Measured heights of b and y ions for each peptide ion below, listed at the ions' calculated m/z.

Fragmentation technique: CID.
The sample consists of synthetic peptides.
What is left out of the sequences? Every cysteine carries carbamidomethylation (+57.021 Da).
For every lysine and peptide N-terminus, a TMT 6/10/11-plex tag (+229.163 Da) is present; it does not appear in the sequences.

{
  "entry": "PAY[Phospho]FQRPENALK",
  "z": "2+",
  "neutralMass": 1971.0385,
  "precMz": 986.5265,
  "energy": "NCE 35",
  "peak_list": [[327.223, 100, "b1"], [376.276, 7598, "y1"], [398.260, 900, "b2"], [489.360, 2000, "y2"], [528.822, 300, "y7^2"], [536.763, 300, "b6^2"], [560.397, 1300, "y3"], [592.851, 200, "y8^2"], [641.290, 1100, "b3"], [649.810, 200, "b8^2"], [666.385, 300, "y9^2"], [674.440, 4700, "y4"], [706.832, 100, "b9^2"], [742.350, 1100, "b10^2"], [787.900, 500, "y10^2"], [788.358, 1100, "b4"], [798.892, 2100, "b11^2"], [803.482, 500, "y5"], [823.419, 1100, "y11^2"], [900.535, 10000, "y6"], [916.417, 5098, "b5"], [1056.636, 2700, "y7"], [1072.518, 5498, "b6"], [1169.571, 200, "b7"], [1184.695, 800, "y8"], [1298.613, 4399, "b8"], [1331.763, 1100, "y9"], [1412.656, 1300, "b9"], [1483.693, 1200, "b10"], [1574.793, 400, "y10"], [1596.777, 4399, "b11"], [1645.830, 1500, "y11"]]
}

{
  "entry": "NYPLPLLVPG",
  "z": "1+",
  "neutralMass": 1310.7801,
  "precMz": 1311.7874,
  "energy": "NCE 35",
  "peak_list": [[507.276, 900, "b2"], [604.329, 300, "b3"], [717.413, 2300, "b4"], [927.550, 1899, "b6"], [968.582, 200, "y9"], [1040.634, 5801, "b7"], [1139.703, 10000, "b8"], [1236.755, 200, "b9"]]
}

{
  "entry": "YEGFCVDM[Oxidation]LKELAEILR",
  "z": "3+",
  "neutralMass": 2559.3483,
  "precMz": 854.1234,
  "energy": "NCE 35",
  "peak_list": [[288.203, 213, "y2"], [301.187, 106, "y5^2"], [393.234, 851, "b1"], [401.287, 2021, "y3"], [522.276, 2128, "b2"], [530.330, 532, "y4"], [579.298, 638, "b3"], [600.879, 532, "y8^2"], [601.367, 1064, "y5"], [657.421, 1170, "y9^2"], [714.451, 2128, "y6"], [726.366, 1170, "b4"], [730.939, 10000, "y10^2"], [788.453, 958, "y11^2"], [837.987, 1170, "y12^2"], [843.493, 958, "y7"], [859.438, 213, "b10^2"], [886.397, 1489, "b5"], [918.002, 319, "y13^2"], [923.960, 2021, "b11^2"], [980.502, 851, "b12^2"], [985.465, 1170, "b6"], [991.536, 213, "y14^2"], [1016.020, 532, "b13^2"], [1020.047, 2554, "y15^2"], [1080.542, 5000, "b14^2"], [1084.568, 1489, "y16^2"], [1100.492, 9253, "b7"], [1137.083, 1915, "b15^2"], [1193.626, 3831, "b16^2"], [1200.751, 638, "y8"], [1247.527, 106, "b8"], [1313.835, 319, "y9"], [1360.611, 106, "b9"], [1460.871, 106, "y10"]]
}